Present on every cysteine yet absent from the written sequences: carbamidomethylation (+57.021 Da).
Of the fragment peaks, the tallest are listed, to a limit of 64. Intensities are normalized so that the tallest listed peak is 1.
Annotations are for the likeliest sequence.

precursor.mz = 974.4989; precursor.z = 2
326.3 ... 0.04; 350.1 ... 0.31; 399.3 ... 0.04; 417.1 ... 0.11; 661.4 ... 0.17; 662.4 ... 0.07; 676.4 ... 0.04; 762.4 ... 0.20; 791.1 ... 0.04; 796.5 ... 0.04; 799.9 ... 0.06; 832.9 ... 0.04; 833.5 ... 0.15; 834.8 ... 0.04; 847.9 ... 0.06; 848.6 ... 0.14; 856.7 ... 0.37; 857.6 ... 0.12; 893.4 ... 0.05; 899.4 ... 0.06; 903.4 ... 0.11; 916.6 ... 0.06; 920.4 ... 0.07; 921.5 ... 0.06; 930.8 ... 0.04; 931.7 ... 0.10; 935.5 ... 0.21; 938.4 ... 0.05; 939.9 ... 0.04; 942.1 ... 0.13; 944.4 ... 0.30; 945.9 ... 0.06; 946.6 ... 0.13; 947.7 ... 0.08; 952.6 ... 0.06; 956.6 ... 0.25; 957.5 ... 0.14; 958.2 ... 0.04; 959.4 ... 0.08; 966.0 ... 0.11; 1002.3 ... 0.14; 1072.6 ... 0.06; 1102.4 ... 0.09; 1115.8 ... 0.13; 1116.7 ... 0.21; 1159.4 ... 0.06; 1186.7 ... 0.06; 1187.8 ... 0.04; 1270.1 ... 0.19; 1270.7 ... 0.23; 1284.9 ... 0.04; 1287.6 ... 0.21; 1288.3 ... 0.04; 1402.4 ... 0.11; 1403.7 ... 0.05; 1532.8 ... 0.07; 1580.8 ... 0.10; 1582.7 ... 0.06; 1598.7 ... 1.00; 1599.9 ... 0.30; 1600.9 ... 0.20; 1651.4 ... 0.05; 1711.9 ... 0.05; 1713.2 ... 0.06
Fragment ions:
mz,ion
350.1,b3
399.3,y3-H2O
417.1,y3
661.4,b6 or y5
762.4,y6
799.9,y15++
833.5,y7
856.7,y16++
903.4,b9
946.6,y8
947.7,y8 13C
1002.3,b10
1102.4,y10
1115.8,b11
1159.4,y11
1186.7,b12
1187.8,b12 13C
1270.7,b13-NH3
1287.6,y12 or b13
1402.4,y13
1580.8,y15-H2O
1598.7,y15
1711.9,y16
Call: VHLPVDQGGVLATEN[+0.9840]QNR
P(correct): 80%
Could also be: VHLPVDQGGVLATENQN[+0.9840]R (10%); VHLPVDQGGVLATENQ[+0.9840]NR (5%)
Protein's organism: Serendipita vermifera
Observed mass: 1946.983 Da

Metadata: The sample derives from Serendipita vermifera MAFF 305830. The sample: method: 2D LC-MS/MS, LTQ Orbitrap. Enzymatic digestion was performed using trypsin. Low-resolution MS/MS; allow 0.5 m/z on fragment masses.